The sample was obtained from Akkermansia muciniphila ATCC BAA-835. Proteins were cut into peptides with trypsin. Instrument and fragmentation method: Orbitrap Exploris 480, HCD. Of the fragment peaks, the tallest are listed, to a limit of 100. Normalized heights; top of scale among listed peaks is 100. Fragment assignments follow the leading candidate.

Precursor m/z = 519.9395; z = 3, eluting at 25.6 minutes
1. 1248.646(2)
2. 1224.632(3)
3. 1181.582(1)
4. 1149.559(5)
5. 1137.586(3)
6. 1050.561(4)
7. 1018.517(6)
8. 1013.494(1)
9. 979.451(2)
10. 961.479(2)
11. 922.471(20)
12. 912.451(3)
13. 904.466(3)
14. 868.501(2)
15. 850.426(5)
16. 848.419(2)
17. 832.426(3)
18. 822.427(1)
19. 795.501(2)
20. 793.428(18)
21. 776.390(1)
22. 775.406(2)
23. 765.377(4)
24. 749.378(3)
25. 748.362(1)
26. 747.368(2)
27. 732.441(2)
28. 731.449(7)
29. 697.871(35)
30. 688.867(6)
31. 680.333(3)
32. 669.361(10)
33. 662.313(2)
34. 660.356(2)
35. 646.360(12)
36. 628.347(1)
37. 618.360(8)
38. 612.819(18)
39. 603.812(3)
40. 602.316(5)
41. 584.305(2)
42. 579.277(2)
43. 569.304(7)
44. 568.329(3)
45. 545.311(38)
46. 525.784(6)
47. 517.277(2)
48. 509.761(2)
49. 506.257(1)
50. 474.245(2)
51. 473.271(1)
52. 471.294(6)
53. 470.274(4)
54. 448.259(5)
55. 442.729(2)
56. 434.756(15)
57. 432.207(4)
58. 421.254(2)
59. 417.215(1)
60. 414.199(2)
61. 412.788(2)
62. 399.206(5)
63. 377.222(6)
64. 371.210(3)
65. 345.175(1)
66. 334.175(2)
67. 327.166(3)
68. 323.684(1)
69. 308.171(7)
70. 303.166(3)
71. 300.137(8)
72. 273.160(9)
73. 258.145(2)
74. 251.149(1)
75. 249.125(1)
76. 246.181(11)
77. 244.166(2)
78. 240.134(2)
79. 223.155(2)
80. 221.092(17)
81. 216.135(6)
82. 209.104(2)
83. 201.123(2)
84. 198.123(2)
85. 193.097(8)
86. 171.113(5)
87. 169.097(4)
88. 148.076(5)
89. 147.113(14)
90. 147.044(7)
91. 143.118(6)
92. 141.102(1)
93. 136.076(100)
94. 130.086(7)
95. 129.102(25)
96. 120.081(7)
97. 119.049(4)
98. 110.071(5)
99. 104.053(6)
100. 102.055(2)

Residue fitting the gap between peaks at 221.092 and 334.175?
Observed difference: 113.083. Matching residue: leucine or isoleucine (L/I). Residue mass: 113.084.

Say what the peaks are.
m/z 102.055: E immonium
m/z 104.053: M immonium
m/z 120.081: F immonium
m/z 129.102: y1-H2O
m/z 130.086: y1-NH3
m/z 136.076: Y immonium
m/z 141.102: PA-CO internal
m/z 143.118: GL-CO internal
m/z 147.113: y1
m/z 169.097: PA internal
m/z 171.113: GL internal
m/z 193.097: a2
m/z 198.123: SK-H2O internal
m/z 201.123: LS internal
m/z 216.135: SK internal
m/z 221.092: b2
m/z 240.134: KE-H2O internal
m/z 246.181: y2
m/z 249.125: FT internal
m/z 258.145: KE internal
m/z 273.160: y5²⁺
m/z 300.137: PAM internal
m/z 303.166: SSK internal
m/z 323.684: y6²⁺
m/z 327.166: SKE-H2O internal
m/z 334.175: b3
m/z 345.175: SKE internal
m/z 377.222: y3
m/z 399.206: PAMV internal
m/z 417.215: FTPA internal
m/z 432.207: SSKE internal
m/z 448.259: y4
m/z 517.277: y9-NH3²⁺
m/z 525.784: y9²⁺
m/z 545.311: y5
m/z 569.304: y10²⁺
m/z 603.812: y11-H2O²⁺
m/z 612.819: y11²⁺
m/z 628.347: y6-H2O
m/z 646.360: y6
m/z 660.356: y12-H2O²⁺
m/z 669.361: y12²⁺
m/z 688.867: y13-H2O²⁺
m/z 697.871: y13²⁺
m/z 747.368: b7-H2O
m/z 765.377: b7
m/z 793.428: y7
m/z 904.466: y8-H2O
m/z 912.451: b8
m/z 922.471: y8
m/z 1013.494: b9
m/z 1050.561: y9
m/z 1181.582: b11
m/z 1224.632: y11

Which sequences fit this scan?
YGLSSKEFTPAMVK
Conf.: almost certain, 99%

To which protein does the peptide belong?
Pyruvate flavodoxin/ferredoxin oxidoreductase domain protein (Amuc_0799, B2UQ98), residues 376 to 389.

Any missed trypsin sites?
The enzyme failed to cut after K6, giving a count of 1.

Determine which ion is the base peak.
It is Y immonium at m/z 136.076: the immonium ion of tyrosine.

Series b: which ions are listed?
b2, b3, b7, b8, b9 and b11.